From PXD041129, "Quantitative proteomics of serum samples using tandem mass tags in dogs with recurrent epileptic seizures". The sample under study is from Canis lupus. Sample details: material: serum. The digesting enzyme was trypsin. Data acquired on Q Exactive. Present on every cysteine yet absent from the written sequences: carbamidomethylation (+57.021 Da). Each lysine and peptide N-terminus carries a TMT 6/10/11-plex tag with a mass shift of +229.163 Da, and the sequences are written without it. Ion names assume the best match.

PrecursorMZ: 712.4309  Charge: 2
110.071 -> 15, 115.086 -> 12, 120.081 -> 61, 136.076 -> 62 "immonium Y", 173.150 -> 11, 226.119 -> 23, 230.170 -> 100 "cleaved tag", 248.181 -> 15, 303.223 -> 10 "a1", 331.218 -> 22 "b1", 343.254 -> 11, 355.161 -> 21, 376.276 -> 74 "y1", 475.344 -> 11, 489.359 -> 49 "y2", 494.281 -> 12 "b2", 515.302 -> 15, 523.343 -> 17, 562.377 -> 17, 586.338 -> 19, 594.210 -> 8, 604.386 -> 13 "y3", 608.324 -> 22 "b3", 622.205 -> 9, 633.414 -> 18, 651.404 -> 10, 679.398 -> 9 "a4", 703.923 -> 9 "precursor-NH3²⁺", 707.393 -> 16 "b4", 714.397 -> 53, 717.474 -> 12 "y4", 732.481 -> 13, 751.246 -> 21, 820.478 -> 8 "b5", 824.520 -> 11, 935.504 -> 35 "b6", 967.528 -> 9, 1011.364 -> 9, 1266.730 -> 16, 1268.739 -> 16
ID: TYNVLDLK (0.99)
Calculated mass: 1422.8488 Da | Precursor mass error: -1.1 ppm | Bond coverage: 7 of 7 | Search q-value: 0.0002